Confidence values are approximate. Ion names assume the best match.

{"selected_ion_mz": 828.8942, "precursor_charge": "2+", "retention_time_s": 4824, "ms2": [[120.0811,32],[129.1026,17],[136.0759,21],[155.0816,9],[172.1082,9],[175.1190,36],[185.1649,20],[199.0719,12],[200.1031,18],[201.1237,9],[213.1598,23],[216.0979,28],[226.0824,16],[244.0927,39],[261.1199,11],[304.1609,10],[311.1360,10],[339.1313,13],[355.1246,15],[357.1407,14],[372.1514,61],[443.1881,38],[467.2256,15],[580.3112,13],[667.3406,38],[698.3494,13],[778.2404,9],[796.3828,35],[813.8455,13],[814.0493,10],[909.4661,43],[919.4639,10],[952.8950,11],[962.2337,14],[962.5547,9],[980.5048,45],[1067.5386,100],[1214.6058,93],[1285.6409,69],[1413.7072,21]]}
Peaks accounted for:
175.12 y1 +R
304.16 y2 +E
467.23 y3 +Y
580.31 y4 +L
667.34 y5 +S
796.38 y6 +E
909.47 y7 +L
980.50 y8 +A
1067.54 y9 +S
1214.61 y10 +F
1285.64 y11 +A
1413.71 y12 +Q
244.09 b2 +NE
372.15 b3 +Q
443.19 b4 +A
698.35 y12-H2O++
226.08 b2-H2O
355.12 b3-NH3
216.10 a2
172.11 int. QA-CO
200.10 int. QA
201.12 int. SL
120.08 Imm-F
136.08 Imm-Y
Best candidate: NEQAFSALESLYER (0.99)
Modifications: none
Monoisotopic mass: 1655.7791 Da
Share of listed intensity explained: 80%
From protein: Adventurous gliding motility protein AgmK (agmK, Q1D2V1)
Residues the ladder does not order: N1-E2

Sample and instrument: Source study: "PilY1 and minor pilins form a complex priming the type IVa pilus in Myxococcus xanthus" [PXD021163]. The sample derives from Myxococcus xanthus DK 1622. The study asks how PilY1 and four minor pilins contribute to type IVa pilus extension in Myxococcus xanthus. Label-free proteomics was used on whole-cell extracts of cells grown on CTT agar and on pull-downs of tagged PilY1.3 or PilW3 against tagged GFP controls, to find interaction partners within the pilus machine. Conditions of this sample: strain: DK1622 derivative. Enzyme used for proteolysis: trypsin. Tandem mass spectra were obtained on Q Exactive.